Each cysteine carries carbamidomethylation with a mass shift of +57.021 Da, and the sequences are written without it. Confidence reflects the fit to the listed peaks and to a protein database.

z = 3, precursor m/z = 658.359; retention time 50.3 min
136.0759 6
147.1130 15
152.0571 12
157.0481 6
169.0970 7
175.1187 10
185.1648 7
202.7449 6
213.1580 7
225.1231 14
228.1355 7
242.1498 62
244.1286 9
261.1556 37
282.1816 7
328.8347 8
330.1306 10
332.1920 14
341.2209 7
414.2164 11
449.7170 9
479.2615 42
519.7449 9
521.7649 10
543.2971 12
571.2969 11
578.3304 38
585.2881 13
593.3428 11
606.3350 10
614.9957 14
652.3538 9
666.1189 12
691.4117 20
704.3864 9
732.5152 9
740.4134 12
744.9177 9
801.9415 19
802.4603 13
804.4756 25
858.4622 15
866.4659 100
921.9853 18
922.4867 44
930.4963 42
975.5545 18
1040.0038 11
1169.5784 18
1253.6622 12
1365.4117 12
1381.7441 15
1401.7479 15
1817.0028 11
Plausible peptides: {"LQEDELRDAVLLVFANK": 0.99}
Molecular formula: C88H145N23O28; Calculated monoisotopic mass: 1972.0629 Da; Explained intensity: 53%; Source protein: ADP-ribosylation factor 5 (ARF5, P84085); Position in protein: 111-127
Assigned peaks:
y(1) 147.1130
internal VL-CO 185.1648
internal VL 213.1580
b(2)-NH3 225.1231
b(2) 242.1498
y(2)-NH3 244.1286
y(2) 261.1556
y(3) 332.1920
y(4) 479.2615
y(5) 578.3304
b(10)++ 585.2881
prec-H2O+++ 652.3538
y(6) 691.4117
y(14)++ 801.9415
y(15)++ 866.4659
y(16)-NH3++ 921.9853
y(16)++ 930.4963
b(10) 1169.5784

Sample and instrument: This sample is of Homo sapiens origin. Sample details: run type: fraction series; strain: Hep3B; material: cells; health: hepatocellular carcinoma; method: Q Exactive, data-dependent LC-MS/MS; fraction: fraction 13. The method of fragmentation was HCD.